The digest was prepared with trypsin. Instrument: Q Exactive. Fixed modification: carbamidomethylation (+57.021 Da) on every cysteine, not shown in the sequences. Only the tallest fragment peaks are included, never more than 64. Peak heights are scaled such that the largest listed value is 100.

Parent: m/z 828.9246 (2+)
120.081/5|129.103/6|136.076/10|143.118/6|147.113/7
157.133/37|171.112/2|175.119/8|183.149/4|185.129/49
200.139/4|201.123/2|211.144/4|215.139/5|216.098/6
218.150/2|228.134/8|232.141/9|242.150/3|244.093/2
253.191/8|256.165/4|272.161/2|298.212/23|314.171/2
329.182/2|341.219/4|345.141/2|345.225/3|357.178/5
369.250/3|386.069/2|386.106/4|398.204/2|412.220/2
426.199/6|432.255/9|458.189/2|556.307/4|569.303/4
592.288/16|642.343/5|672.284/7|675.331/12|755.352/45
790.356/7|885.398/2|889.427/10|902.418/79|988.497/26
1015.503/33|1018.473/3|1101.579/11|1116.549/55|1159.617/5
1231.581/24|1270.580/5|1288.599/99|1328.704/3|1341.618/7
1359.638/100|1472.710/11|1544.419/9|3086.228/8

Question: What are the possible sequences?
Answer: ALIAGDTLFYCSIGR (99%)

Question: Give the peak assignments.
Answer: 1359.638 -> y12 | 1288.599 -> y11 | 902.418 -> y7 | 1116.549 -> y9 | 185.129 -> b2 | 755.352 -> y6 | 157.133 -> a2 | 1015.503 -> y8 | 1231.581 -> y10 | 298.212 -> b3 | 592.288 -> y5 | 1472.710 -> y13 | 136.076 -> immonium Y | 432.255 -> y4 | 232.141 -> y2 | 175.119 -> y1 | 1341.618 -> y12-H2O | 143.118 -> int(IG-CO) | 120.081 -> immonium F | 642.343 -> b7 | 357.178 -> int(IAGD) | 1270.580 -> y11-H2O | 215.139 -> int(TL) | 369.250 -> b4 | 345.225 -> y3 | 242.150 -> int(IAG) | 201.123 -> int(SI) | 885.398 -> y7-NH3 | 345.141 -> int(AGDT) | 171.112 -> int(IG) | 244.093 -> int(AGD)

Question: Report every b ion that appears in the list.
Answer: b2, b3, b4 and b7.

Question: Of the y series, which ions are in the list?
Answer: y1, y2, y3, y4, y5, y6, y7, y8, y9, y10, y11, y12 and y13.

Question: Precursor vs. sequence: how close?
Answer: Referenced to the computed m/z of 828.9243, the error is +0.3 ppm.

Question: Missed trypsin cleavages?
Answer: Zero missed sites.